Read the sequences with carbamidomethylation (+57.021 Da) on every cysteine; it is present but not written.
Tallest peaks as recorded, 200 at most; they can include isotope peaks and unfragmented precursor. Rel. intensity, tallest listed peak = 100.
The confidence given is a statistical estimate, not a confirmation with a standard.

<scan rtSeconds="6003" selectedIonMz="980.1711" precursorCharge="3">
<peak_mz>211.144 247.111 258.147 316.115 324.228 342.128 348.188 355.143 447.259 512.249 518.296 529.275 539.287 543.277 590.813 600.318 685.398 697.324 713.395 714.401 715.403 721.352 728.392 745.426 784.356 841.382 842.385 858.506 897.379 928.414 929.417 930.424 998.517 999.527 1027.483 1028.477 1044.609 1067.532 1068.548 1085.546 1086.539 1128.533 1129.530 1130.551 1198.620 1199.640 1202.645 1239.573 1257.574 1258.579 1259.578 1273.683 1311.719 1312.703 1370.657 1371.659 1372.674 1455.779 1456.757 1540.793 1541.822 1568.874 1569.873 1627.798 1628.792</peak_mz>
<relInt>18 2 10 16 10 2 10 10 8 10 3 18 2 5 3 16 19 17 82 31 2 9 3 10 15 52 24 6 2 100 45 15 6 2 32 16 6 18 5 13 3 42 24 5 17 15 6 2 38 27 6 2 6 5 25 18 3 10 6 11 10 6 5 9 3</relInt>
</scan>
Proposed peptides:
1. VRGTDALPGMSLLSGLLETVSGSGQSYSR [99%]
Mods: none
Calculated monoisotopic mass: 2937.4866 Da
Precursor mass error: +1.7 ppm
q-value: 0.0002
Identified fragments: 211.144 = internal-LP, 258.147 = internal-LSG, 512.249 = y4, 529.275 = b5, 543.277 = b11^2, 590.813 = b12-18^2, 600.318 = b6, 685.398 = a7, 697.324 = y6, 713.395 = b7, 714.401 = b7 isotope, 715.403 = b7 2nd isotope, 728.392 = b15^2, 784.356 = y7, 841.382 = y8, 842.385 = y8 isotope, 928.414 = y9, 929.417 = y9 isotope, 930.424 = y9 2nd isotope, 998.517 = b10, 999.527 = b10 isotope, 1027.483 = y10, 1067.532 = b11-18, 1085.546 = b11, 1128.533 = y11, 1129.530 = y11 isotope, 1198.620 = b12, 1239.573 = y12-18, 1257.574 = y12, 1258.579 = y12 isotope, 1259.578 = y12 2nd isotope, 1311.719 = b13, 1370.657 = y13, 1371.659 = y13 isotope, 1372.674 = y13 2nd isotope, 1455.779 = b15, 1568.874 = b16, 1569.873 = b16 isotope, 1627.798 = y16, 1628.792 = y16 isotope

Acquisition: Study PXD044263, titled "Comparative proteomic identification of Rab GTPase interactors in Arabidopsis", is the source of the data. The sample was taken from Arabidopsis thaliana. Proteolysis was carried out with trypsin. The instrument was Q Exactive.